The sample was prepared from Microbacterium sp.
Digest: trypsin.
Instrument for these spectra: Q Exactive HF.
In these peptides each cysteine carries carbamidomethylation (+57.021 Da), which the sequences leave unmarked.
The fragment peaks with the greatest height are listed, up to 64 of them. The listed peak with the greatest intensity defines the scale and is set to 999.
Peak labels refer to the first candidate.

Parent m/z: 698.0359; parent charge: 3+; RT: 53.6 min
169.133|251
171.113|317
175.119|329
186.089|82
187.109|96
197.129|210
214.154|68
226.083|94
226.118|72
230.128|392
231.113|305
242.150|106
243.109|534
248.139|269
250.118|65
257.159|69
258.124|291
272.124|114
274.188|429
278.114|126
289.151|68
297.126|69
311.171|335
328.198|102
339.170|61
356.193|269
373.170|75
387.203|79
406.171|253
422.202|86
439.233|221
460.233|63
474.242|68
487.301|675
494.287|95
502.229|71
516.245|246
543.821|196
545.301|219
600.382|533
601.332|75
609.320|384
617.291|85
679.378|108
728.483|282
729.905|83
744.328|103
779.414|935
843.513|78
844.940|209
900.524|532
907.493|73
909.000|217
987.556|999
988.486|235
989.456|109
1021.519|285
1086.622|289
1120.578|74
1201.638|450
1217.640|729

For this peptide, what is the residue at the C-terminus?
Arginine, i.e. R.

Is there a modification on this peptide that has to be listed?
The answer is no.

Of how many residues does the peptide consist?
It has 19 residues.

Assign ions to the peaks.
{"y1 +R": 175.119, "y4 +ALQ": 487.301, "y5 +I": 600.382, "y6 +K": 728.483, "y7 +D": 843.513, "y8 +G": 900.524, "y9 +S": 987.556, "y9 2+": 494.287, "y10 +V": 1086.622, "y10 2+": 543.821, "y11 +D": 1201.638, "y11 2+": 601.332, "y13 2+ +GV": 679.378, "y14 2+ +T": 729.905, "y16 2+ +ET": 844.940, "y17 2+ +K": 909.000, "b2-H2O": 258.124, "b3-NH3": 387.203, "b4-NH3": 516.245, "b5-NH3": 617.291, "b9-H2O": 988.486, "b9-NH3": 989.456, "a2": 248.139, "internal VS": 187.109, "internal GVD": 272.124, "internal TGVD": 373.170}

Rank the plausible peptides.
* QFKETTGVDVSGDKIALQR | highly likely
Likely co-fragmented peptide: IGANYNQLPVNQPHAAEVR, 3+, precursor 697.70. Ions: b2 171.113, b3 242.150, y2 274.188, b4 356.193, y7 779.414, y9 1021.519, y11 1217.640